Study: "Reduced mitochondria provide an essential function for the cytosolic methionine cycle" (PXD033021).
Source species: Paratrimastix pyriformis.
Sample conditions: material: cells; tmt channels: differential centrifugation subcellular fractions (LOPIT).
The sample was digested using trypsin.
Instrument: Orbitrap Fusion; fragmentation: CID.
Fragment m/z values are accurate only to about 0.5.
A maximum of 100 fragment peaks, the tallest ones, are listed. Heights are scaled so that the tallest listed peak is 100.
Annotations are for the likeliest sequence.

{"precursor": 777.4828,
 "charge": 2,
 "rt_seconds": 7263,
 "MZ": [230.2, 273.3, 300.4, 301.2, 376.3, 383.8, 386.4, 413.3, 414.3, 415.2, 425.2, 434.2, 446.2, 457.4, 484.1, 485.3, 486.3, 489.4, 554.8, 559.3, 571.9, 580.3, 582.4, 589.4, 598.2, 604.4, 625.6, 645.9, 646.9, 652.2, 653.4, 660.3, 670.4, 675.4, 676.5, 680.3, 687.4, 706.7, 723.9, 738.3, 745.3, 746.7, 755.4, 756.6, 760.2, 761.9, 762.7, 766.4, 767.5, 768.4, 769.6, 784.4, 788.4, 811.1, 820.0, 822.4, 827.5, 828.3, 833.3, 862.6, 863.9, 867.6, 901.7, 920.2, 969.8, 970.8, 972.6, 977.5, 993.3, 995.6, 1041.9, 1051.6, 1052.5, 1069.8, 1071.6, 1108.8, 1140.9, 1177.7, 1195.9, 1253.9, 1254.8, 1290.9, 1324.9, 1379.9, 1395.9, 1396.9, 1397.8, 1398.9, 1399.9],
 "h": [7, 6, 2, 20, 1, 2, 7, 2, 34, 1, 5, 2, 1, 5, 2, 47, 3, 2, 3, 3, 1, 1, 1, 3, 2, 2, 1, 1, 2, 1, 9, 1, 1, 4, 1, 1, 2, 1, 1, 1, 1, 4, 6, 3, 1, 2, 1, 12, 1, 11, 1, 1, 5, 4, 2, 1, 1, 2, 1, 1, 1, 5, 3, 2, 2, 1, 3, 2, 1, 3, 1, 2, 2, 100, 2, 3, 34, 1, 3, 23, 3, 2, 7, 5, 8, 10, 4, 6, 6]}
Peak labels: 559.3 = y5, 788.4 = y7, 901.7 = y8, 972.6 = y9, 1069.8 = y10, 1140.9 = y11, 1253.9 = y12, 301.2 = b1, 414.3 = b2, 485.3 = b3, 653.4 = b5, 766.4 = b6, 867.6 = b7, 995.6 = b8, 1108.8 = b9, 1195.9 = b10, 1379.9 = b12, 273.3 = a1, 386.4 = a2, 457.4 = a3, 768.4 = precursor-H2O^2, 415.2 = b2 M+1, 486.3 = b3 M+1, 767.5 = b6 M+1, 1254.8 = y12 M+1
Top hit: [+229.1629]-ALAPALTQLSLAR
Chance of being right: 0.99
Modified residues: a TMT 6/10/11-plex tag on the N-terminus
Molecular formula: C67[13C]4H125N18[15N]O19
Precursor mass error: +0.4 ppm
Intensity explained: 70%
Cleavages seen: 11 of 12
Order not shown by the fragments: L11-A12